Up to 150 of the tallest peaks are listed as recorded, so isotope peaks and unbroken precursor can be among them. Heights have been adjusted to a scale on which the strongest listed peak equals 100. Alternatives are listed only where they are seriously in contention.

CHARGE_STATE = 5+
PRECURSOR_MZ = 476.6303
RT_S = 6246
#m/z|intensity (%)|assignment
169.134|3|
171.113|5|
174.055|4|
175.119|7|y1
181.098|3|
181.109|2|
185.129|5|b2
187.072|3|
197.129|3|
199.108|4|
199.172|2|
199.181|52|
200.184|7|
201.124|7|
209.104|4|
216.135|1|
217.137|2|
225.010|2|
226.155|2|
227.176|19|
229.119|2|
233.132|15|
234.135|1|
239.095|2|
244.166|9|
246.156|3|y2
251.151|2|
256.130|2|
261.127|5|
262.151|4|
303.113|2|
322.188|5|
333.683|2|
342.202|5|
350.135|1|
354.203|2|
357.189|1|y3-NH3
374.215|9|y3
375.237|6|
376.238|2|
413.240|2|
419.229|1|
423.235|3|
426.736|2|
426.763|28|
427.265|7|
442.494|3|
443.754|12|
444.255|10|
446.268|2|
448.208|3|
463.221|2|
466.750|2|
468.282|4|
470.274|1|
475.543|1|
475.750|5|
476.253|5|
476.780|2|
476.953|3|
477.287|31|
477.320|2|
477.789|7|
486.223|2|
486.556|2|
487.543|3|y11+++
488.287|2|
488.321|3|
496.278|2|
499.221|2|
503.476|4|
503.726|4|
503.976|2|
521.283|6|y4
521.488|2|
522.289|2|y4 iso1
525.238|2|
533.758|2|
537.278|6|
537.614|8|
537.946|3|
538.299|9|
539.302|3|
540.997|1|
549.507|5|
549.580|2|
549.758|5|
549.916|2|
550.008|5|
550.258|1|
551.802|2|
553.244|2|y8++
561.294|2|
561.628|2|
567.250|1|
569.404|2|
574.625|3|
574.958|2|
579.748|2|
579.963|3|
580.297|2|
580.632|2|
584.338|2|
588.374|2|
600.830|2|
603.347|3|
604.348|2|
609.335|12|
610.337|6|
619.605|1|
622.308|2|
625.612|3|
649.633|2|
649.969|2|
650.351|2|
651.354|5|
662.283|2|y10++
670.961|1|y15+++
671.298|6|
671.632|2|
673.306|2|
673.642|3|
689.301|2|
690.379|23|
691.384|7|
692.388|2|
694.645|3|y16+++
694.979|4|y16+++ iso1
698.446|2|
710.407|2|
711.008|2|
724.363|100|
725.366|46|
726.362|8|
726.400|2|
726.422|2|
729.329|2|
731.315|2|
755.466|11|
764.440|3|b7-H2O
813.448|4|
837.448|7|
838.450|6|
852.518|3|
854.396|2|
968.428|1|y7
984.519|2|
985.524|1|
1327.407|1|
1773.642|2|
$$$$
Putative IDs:
1. AILAHIYHHAM[+15.9949]HDNW[+31.9898]FQAR: 0.35

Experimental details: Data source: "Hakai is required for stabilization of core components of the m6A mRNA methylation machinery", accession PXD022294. The sample is from Drosophila melanogaster. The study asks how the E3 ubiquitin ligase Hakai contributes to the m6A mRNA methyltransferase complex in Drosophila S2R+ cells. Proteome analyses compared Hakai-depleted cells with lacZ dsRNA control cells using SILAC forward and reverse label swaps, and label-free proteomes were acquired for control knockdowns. Sample details: strain: S2R+; material: cells; genotype: control knockdown (lacZ dsRNA). Protein cleavage by trypsin. Instrument used: Q Exactive Plus. Fragmentation used: HCD.